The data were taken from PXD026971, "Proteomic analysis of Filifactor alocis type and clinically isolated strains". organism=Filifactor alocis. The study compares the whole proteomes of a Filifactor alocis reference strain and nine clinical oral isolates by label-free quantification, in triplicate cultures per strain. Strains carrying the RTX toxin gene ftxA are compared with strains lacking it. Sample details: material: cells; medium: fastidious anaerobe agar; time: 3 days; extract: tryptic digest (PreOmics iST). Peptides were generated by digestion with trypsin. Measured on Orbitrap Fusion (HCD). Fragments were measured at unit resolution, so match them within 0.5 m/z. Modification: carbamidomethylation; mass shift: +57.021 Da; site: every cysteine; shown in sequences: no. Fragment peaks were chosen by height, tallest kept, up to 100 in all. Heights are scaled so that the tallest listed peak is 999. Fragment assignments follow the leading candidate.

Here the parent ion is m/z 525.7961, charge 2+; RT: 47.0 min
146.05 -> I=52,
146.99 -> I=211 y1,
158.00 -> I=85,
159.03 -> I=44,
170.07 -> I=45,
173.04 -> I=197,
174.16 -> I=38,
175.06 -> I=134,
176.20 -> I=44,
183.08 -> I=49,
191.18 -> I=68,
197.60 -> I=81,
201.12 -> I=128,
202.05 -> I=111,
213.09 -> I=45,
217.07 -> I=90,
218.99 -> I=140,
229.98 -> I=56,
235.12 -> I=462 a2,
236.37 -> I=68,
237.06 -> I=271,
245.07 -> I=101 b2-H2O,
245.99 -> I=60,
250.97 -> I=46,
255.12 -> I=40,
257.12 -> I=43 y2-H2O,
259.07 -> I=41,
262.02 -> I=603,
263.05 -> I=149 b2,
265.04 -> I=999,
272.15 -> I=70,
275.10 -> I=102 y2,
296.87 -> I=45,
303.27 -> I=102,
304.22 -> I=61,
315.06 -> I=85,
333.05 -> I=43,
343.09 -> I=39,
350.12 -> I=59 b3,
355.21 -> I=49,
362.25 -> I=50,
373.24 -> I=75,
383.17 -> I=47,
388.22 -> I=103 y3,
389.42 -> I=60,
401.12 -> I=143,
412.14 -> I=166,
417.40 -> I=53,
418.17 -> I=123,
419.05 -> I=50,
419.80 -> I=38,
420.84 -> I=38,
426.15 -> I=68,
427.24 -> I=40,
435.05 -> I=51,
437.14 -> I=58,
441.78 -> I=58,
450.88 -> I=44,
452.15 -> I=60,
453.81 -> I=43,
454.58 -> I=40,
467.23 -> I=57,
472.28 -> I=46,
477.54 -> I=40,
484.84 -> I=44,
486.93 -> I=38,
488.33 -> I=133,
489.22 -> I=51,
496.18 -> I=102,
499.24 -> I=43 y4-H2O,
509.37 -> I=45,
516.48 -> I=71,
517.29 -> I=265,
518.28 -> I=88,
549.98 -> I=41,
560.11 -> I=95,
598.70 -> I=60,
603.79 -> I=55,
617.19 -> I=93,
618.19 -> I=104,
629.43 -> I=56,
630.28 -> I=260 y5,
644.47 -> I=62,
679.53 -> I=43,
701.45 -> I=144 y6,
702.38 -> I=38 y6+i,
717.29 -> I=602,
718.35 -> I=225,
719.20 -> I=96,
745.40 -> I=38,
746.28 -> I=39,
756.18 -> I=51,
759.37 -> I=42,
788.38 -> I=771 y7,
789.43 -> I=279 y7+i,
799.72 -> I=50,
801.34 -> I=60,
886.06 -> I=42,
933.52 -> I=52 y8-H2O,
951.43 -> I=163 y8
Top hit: VYSAIEIQK
Certainty: 99%
Modifications: none
Molecular formula: C48H79N11O15
Monoisotopic mass: 1049.5757 Da
Mass error: +1.8 ppm
Intensity explained: 27%
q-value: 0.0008
Organism: Filifactor alocis
Observed mass: 1049.578 Da
Residues the ladder does not order: I5-E6